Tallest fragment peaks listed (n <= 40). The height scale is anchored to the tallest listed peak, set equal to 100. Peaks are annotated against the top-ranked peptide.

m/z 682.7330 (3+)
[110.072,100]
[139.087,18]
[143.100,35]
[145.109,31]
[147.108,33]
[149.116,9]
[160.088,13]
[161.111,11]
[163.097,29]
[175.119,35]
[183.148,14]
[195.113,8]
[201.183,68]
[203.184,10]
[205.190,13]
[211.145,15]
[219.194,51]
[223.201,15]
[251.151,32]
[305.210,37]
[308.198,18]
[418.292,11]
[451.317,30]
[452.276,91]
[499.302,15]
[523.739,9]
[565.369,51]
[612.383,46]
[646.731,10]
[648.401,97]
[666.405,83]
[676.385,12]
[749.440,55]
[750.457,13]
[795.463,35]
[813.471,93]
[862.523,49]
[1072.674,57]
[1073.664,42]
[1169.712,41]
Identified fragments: 110.072 [Imm-H]; 648.401 [b_3-H2O]; 813.471 [b_4]; 452.276 [b_1]; 666.405 [b_3]; 749.440 [y_6-CH4SO]; 565.369 [b_2]; 862.523 [y_7-CH4SO]; 612.383 [y_5-CH4SO]; 1169.712 [y_10-CH4SO]; 305.210 [tag ion]; 795.463 [b_4-H2O]; 175.119 [y_1]; 251.151 [int. LH]; 308.198 [int. PPI]; 211.145 [int. PI]; 183.148 [int. PI-CO]; 676.385 [y_5]; 195.113 [int. PP]
Call: [+304.2054]-FLTFPPILHLQLM[+15.9949]R
Posterior probability: 0.90
Molecular formula: C91[13C]7H156N23[15N]O21S
Monoisotopic mass: 2045.1803 Da
Precursor error: -1.5 ppm
Intensity explained: 64%
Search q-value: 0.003

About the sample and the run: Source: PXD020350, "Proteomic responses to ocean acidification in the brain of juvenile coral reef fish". Organism of origin: Acanthochromis polyacanthus. Cleaved with trypsin. The instrument used was Q Exactive HF.